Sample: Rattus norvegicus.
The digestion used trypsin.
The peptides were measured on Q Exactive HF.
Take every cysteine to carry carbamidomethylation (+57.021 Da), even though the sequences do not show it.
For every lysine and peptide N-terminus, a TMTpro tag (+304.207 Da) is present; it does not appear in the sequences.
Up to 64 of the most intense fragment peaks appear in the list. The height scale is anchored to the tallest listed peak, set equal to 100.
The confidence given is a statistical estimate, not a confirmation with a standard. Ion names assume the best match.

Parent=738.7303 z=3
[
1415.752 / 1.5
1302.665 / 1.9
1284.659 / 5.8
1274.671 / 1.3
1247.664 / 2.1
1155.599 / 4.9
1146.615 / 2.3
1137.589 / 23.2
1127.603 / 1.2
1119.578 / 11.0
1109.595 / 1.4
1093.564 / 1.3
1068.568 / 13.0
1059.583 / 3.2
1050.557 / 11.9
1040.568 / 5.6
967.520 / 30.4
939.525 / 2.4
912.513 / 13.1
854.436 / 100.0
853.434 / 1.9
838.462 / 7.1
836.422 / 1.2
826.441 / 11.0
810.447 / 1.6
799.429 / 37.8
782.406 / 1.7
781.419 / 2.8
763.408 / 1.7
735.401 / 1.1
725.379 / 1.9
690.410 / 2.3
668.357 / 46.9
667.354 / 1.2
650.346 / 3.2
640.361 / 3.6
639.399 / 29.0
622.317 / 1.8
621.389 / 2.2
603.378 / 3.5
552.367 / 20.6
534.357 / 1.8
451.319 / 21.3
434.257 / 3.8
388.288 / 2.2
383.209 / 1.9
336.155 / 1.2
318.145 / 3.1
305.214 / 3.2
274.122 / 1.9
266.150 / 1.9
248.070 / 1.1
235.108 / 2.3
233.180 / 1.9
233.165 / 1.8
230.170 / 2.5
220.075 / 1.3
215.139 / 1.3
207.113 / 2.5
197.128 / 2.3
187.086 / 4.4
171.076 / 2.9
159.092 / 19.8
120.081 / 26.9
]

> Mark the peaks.
y1+ +K at 451.32 | y2+ +T at 552.37 | y3+ +S at 639.40 | y4+ +C at 799.43 | y5+ +L at 912.51 | y6+ +F at 1059.58 | y7+ +S at 1146.62 | y8+ +T at 1247.66 | b1+ +E at 434.26 | b3+ +SF at 668.36 | b4+ +W at 854.44 | b5+ +I at 967.52 | b6+ +T at 1068.57 | b7+ +S at 1155.60 | b8+ +F at 1302.67 | b9+ +L at 1415.75 | y2-H2O+ at 534.36 | y3-H2O+ at 621.39 | y4-H2O+ at 781.42 | y4-NH3+ at 782.41 | b3-H2O+ at 650.35 | b4-H2O+ at 836.42 | b6-H2O+ at 1050.56 | b7-H2O+ at 1137.59 | b8-H2O+ at 1284.66 | a3+ at 640.36 | a4+ at 826.44 | a5+ at 939.53 | a6+ at 1040.57 | a7+ at 1127.60 | a8+ at 1274.67 | internal IT-H2O at 197.13 | internal SF-CO at 207.11 | internal IT at 215.14 | internal CS-CO at 220.08 | internal SF at 235.11 | internal CS at 248.07 | internal LC at 274.12 | internal TSF-H2O at 318.15 | internal TSF at 336.16 | Imm-F at 120.08 | Imm-W at 159.09 | whole tag at 305.21

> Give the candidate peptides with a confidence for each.
ESFWITSFLCSTK, confident

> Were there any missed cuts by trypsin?
Zero.

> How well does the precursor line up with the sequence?
m/z (calc) = 738.7302; error = +0.1 ppm.

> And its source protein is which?
Dedicator of cytokinesis protein 4 (Dock4, A0A8I5ZNR8), residues 565 to 577.

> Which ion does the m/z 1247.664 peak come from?
m/z 1247.664 = y8+; the last 8 residues (TSFLCSTK), charge 1+.